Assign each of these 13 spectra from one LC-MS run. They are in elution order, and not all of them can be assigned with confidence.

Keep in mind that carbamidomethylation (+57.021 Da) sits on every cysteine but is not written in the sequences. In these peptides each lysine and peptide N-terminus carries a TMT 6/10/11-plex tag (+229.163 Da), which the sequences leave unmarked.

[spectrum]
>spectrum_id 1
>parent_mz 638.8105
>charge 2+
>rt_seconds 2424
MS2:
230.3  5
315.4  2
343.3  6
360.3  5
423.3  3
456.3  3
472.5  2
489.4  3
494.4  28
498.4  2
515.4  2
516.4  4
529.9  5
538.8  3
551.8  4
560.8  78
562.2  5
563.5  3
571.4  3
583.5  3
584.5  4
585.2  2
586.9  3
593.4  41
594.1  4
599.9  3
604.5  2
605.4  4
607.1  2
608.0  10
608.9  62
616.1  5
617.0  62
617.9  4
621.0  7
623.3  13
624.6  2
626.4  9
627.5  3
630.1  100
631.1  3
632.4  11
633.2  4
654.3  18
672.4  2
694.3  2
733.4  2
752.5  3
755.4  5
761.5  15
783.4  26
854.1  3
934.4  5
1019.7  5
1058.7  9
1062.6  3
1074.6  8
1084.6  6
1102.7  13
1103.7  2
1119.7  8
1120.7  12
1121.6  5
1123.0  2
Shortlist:
1) ICEEAFTR with a sodium ion in place of a proton (+21.982 Da); the site is not settled - fairly high, 90%
Labelled peaks: {"a1": 315.4, "b1": 343.3, "y3": 423.3, "y4": 494.4, "y5-H2O": 605.4, "y5": 623.3, "a3": 626.4, "precursor-H2O²⁺": 630.1, "b3": 654.3, "a4": 755.4, "b4": 783.4, "y7": 934.4, "a7": 1074.6, "b7-H2O": 1084.6, "b7": 1102.7, "b7+i": 1103.7}

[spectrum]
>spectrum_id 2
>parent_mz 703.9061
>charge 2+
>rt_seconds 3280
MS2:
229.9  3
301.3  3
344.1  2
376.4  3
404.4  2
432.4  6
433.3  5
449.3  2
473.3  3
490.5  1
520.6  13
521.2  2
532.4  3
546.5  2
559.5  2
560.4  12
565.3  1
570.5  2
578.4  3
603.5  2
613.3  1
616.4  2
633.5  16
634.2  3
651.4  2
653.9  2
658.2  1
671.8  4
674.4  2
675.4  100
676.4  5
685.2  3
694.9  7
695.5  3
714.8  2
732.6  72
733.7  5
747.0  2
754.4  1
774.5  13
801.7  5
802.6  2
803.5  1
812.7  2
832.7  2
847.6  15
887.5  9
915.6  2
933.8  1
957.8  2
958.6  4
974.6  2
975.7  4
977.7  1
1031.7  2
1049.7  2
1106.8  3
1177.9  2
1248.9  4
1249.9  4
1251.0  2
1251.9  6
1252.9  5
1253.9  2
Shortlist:
1) AMQN(deam)VLSGK - high, 99%
Theoretical neutral mass: 1405.8005 Da | Bond coverage: 8 of 8
Labelled peaks: {"b1": 301.3, "y1": 376.4, "a2": 404.4, "b2": 432.4, "y3": 520.6, "a3": 532.4, "b3": 560.4, "y4": 633.5, "b4": 675.4, "b4+i": 676.4, "precursor-H2O²⁺": 694.9, "y5": 732.6, "y5+i": 733.7, "b5": 774.5, "y6": 847.6, "b6": 887.5, "y7-NH3": 958.6, "b7": 974.6, "y7": 975.7, "b8": 1031.7, "y8": 1106.8}

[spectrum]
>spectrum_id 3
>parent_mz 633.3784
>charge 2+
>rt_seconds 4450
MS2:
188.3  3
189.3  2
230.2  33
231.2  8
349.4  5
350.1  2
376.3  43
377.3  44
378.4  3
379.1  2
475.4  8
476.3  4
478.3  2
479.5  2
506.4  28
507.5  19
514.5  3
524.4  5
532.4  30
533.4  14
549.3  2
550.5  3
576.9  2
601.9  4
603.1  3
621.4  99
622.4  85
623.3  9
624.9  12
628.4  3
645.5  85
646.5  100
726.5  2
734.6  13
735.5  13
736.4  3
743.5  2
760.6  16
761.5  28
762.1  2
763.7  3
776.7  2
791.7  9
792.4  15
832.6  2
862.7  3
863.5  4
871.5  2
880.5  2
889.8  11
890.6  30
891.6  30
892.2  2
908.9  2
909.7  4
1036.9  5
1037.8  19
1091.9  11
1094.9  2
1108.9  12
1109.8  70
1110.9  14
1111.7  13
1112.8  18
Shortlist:
1) FQ(deam)DLGVK - high, 99%
Theoretical neutral mass: 1264.7433 Da | Bond coverage: 6 of 6
Labelled peaks: {"a1": 349.4, "y1": 376.3, "b1": 377.3, "b1+i": 378.4, "y2": 475.4, "a2": 478.3, "b2": 506.4, "y3-H2O": 514.5, "y3": 532.4, "y3+i": 533.4, "b3": 621.4, "y4-NH3": 628.4, "y4": 645.5, "b4": 734.6, "y5": 760.6, "b5": 791.7, "y6-H2O": 871.5, "y6": 889.8, "b6": 890.6}

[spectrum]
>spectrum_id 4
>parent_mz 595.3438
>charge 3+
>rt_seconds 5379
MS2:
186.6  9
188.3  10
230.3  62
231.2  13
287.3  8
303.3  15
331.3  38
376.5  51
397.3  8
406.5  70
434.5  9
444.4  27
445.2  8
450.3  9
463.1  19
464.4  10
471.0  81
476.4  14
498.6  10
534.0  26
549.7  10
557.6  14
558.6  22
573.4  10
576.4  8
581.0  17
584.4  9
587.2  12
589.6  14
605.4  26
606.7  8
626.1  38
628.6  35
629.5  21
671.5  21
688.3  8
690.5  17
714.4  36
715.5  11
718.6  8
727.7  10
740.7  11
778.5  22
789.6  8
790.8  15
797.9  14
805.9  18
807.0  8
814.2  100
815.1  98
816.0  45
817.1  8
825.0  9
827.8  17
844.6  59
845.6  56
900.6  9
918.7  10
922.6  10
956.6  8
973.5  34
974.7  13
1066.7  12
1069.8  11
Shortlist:
1) TLLASEEAIAASK with a sodium ion in place of a proton (+21.982 Da); the site is not settled - fairly high, 90%
Labelled peaks: {"a1 or y4²⁺": 303.3, "b1": 331.3, "y1": 376.5, "b2": 444.4, "y7²⁺": 471.0, "b7²⁺": 498.6, "b8²⁺": 534.0, "b3": 557.6, "precursor-H2O³⁺": 589.6, "y4": 605.4, "b10²⁺": 626.1, "b4": 628.6, "y5": 718.6, "y12²⁺": 727.7, "y6": 789.6, "b6": 844.6, "b8": 1066.7, "y8": 1069.8}

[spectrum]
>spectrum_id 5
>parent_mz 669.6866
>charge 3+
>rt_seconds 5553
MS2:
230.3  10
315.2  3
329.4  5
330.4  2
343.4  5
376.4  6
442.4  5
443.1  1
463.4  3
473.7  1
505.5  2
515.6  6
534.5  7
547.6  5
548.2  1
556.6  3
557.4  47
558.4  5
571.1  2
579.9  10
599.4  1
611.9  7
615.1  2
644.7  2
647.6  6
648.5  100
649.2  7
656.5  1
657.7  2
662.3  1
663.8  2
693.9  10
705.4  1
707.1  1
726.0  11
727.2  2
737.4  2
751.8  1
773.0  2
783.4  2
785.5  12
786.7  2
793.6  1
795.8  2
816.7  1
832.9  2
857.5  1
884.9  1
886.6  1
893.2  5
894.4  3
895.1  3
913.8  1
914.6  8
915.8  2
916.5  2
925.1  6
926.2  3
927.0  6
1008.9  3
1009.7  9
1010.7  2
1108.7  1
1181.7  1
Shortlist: unidentified

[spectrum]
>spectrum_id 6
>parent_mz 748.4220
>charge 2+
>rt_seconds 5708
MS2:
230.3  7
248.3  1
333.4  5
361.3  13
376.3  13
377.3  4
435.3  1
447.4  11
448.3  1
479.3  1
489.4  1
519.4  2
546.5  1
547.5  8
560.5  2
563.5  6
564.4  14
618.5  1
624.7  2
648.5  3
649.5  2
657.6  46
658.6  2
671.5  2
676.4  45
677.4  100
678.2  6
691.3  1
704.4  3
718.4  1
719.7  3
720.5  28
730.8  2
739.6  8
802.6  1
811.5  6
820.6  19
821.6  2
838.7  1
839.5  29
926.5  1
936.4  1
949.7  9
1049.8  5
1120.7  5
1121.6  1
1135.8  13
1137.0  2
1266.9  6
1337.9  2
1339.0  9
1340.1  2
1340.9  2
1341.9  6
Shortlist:
1) MWEYPIAK - high, 99%
Theoretical neutral mass: 1494.8311 Da | Bond coverage: 7 of 7 | Specificity: one end was not made by the enzyme
Labelled peaks: {"a1": 333.4, "b1": 361.3, "y1": 376.3, "y1+i": 377.3, "y2": 447.4, "y2+i": 448.3, "a2": 519.4, "b2": 547.5, "y3": 560.5, "a3": 648.5, "y4": 657.6, "b3": 676.4, "precursor-H2O²⁺": 739.6, "a4": 811.5, "y5": 820.6, "b4": 839.5, "y6": 949.7, "b6": 1049.8, "b7": 1120.7, "b7+i": 1121.6, "y7": 1135.8}

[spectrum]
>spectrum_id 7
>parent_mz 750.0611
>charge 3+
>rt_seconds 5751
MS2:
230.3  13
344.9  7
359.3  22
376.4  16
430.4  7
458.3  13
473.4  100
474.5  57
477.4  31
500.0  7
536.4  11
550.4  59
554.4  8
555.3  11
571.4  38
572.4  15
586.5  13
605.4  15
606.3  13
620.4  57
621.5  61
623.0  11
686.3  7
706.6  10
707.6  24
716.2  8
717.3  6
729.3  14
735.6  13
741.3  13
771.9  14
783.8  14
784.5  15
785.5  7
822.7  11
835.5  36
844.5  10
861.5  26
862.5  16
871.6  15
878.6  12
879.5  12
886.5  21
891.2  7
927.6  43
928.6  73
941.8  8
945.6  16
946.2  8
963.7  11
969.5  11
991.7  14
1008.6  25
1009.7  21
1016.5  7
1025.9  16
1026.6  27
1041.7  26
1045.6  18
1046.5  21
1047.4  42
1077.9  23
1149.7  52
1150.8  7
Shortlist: no reliable match

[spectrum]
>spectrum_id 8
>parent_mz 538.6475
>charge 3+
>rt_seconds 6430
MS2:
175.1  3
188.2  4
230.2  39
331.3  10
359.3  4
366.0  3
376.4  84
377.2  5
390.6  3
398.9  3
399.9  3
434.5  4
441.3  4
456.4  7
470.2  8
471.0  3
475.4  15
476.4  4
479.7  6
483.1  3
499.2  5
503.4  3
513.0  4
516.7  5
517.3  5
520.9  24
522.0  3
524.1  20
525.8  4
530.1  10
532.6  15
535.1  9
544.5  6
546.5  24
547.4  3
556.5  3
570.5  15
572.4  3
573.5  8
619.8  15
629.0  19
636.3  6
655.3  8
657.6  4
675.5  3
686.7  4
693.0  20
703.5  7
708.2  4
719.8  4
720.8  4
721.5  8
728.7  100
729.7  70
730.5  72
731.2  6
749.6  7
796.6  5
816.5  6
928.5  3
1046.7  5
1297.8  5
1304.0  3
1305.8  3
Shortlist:
1) TIQMLTEAVK, carrying a sodium ion in place of a proton (+21.982 Da) at an undetermined site - fairly high, 90%
Labelled peaks: {"b1": 331.3, "y1-NH3": 359.3, "y1": 376.4, "y1+i": 377.2, "y6²⁺": 456.4, "y2": 475.4, "y2+i": 476.4, "precursor-H2O³⁺": 532.6, "b7²⁺": 535.1, "a3": 544.5, "y3": 546.5, "y3+i": 547.4, "b8²⁺": 570.5, "b3": 572.4, "b9²⁺": 619.8, "b4": 703.5, "b5": 816.5}

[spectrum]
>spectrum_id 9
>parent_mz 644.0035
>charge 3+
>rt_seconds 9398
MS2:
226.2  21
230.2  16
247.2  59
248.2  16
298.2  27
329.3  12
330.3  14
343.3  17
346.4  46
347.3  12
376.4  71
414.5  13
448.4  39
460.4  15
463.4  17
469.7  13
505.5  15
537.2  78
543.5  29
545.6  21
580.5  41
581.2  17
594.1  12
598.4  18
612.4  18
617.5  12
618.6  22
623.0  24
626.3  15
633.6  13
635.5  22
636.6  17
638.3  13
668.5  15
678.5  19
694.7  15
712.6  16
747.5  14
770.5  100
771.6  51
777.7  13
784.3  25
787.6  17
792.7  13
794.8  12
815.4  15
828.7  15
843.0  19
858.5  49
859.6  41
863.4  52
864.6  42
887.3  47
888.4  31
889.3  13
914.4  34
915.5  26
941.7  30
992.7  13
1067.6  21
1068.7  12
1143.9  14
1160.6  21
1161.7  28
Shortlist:
1) LAEISDVWEEMK, carrying a sodium ion in place of a proton (+21.982 Da) at an undetermined site - fairly high, 90%
Labelled peaks: {"b1": 343.3, "y1": 376.4, "b2": 414.5, "y6²⁺": 537.2, "b3": 543.5, "y9²⁺": 694.7, "b10²⁺": 712.6, "y4": 787.6, "y11²⁺": 794.8, "b6": 858.5, "b8": 1143.9}

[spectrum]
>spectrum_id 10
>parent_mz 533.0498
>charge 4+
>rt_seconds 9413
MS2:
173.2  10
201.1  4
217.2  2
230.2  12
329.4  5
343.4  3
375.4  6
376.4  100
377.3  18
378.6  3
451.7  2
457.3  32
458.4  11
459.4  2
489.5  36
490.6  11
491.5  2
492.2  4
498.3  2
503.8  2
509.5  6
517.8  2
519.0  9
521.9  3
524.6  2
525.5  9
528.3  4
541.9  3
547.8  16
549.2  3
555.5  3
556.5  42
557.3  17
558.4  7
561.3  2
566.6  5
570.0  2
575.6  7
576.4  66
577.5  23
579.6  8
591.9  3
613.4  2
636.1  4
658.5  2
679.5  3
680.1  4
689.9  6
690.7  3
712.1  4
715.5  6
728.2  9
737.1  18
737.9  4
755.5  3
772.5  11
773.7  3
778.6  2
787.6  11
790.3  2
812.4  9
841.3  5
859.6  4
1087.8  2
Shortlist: unknown

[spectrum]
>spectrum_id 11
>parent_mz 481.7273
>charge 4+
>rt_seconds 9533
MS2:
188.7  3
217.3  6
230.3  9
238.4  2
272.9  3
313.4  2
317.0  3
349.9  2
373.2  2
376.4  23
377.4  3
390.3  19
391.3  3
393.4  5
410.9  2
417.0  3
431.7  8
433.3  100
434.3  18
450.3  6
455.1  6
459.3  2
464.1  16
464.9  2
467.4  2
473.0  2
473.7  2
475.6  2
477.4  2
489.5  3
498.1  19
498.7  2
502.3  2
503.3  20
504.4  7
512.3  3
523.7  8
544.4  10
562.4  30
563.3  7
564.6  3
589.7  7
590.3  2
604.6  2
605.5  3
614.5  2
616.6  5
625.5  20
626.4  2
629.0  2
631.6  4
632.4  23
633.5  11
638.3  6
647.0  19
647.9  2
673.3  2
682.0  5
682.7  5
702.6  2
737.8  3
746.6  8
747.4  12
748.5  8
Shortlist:
1) CLEDMFDALEGK + a calcium ion in place of two protons (+37.947 Da) (site open) - fairly high, 90%
Labelled peaks: {"y1²⁺": 188.7, "y1": 376.4, "y1+i": 377.4, "b1": 390.3, "b1+i": 391.3, "y2": 433.3, "y2+i": 434.3, "y6²⁺": 450.3, "b2": 503.3, "y3-H2O": 544.4, "y3": 562.4, "y3+i": 563.3, "b8²⁺": 625.5, "b3": 632.4, "b3+i": 633.5, "y9²⁺": 647.0, "y5 or b10²⁺": 746.6, "b4": 747.4}

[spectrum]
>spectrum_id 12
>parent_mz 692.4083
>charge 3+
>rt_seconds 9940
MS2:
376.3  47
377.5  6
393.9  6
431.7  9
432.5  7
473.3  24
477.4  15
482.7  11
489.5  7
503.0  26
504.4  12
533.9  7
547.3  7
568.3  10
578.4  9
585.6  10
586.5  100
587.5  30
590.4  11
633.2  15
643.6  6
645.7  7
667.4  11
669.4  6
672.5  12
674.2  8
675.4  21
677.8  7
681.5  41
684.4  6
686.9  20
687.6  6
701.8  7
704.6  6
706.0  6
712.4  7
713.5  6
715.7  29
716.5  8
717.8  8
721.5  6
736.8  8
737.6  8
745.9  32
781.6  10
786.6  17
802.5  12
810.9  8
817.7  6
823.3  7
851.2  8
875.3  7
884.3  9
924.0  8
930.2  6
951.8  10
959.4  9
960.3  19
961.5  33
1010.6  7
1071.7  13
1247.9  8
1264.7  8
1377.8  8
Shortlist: none found

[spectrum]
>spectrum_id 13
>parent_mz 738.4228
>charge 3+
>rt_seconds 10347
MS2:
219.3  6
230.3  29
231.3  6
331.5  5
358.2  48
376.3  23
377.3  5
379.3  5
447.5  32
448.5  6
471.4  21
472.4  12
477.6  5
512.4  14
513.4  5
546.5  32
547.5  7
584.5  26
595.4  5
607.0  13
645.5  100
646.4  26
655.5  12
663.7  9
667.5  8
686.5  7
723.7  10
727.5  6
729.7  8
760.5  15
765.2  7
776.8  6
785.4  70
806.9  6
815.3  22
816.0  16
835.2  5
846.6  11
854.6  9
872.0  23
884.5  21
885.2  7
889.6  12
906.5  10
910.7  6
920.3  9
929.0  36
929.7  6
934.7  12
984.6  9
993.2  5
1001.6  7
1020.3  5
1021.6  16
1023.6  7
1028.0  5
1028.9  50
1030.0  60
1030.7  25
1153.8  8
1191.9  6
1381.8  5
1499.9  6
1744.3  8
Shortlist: no peptide assigned

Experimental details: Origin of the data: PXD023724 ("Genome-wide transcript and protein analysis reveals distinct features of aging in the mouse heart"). Species of origin: Mus musculus. Conditions of this sample: strain: Diversity Outbred; material: heart; mixed in run: 10 mice of ages 6, 12 and 18 months, both sexes. Digestion enzyme: trypsin. Peptides were fragmented with CID and the spectra were recorded on Orbitrap Fusion. Fragments were measured at unit resolution, so match them within 0.5 m/z.